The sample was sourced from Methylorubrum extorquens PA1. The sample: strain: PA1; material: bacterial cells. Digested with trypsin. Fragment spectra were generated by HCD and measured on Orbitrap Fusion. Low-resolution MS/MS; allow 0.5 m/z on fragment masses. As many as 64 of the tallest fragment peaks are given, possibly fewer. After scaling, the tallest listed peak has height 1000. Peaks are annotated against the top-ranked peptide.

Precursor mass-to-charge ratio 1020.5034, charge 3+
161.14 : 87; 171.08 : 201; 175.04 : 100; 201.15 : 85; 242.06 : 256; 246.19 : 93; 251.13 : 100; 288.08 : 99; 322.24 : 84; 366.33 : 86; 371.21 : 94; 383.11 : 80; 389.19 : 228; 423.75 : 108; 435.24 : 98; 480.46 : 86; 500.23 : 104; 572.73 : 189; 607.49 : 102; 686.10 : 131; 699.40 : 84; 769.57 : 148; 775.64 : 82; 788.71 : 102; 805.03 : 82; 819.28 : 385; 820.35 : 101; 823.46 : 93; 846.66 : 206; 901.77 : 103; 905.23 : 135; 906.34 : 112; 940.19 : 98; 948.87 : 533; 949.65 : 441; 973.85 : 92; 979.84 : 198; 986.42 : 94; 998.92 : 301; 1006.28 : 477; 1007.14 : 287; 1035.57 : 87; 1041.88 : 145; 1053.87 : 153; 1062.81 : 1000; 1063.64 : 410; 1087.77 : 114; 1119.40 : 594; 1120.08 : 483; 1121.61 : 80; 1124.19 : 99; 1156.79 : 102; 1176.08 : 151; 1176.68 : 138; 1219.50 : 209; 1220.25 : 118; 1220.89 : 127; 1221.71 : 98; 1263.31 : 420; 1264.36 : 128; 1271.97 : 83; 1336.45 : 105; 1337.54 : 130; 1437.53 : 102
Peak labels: y(1) +R 175.04 | y(6) 775.64 | y(14)^2+ 769.57 | y(15)^2+ +V 819.28 | y(17)^2+ +GD 905.23 | y(18)^2+ +S 948.87 | y(19)^2+ +D 1006.28 | y(20)^2+ +L 1062.81 | y(21)^2+ +L 1119.40 | y(22)^2+ +L 1176.08 | y(23)^2+ +S 1219.50 | y(25)^2+ +FS 1336.45 | b(4) 389.19 | b(8) 823.46 | b(19)^2+ 986.42 | b(2)-H2O 171.08 | b(3)-H2O 242.06 | b(4)-H2O 371.21 | a(2) 161.14
Candidates, best first:
#1 TSAEFSSLLLDSGDVGNYNSGAVETTLRR (strong, 90%)
Elemental formula: C129H207N37O49
Monoisotopic mass: 3058.4843 Da
Bond coverage: 13 of 28
Order not fixed by the main ion series: T1-E4, F5-S6, G13-D14, G16-N19, S20-V23, E24-R28